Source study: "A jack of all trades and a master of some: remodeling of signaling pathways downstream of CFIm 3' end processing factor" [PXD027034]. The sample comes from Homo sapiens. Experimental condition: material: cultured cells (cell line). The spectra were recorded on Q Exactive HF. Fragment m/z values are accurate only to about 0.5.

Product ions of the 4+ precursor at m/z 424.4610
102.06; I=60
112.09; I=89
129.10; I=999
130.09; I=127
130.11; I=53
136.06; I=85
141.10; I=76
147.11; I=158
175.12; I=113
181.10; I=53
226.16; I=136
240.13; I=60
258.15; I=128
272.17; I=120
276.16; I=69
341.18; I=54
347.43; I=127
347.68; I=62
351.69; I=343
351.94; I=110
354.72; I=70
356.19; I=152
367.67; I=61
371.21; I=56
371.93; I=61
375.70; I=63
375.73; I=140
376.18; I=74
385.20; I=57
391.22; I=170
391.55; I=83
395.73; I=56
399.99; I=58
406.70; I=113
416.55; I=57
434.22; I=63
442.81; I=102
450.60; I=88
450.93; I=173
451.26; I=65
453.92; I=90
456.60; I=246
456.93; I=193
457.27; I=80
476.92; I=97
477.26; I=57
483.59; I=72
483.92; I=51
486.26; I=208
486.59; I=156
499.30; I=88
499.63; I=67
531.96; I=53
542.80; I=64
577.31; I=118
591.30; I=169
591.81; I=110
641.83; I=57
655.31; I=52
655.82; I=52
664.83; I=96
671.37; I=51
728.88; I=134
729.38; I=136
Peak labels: no assignments
Call: unassigned
Observed mass: 1693.815 Da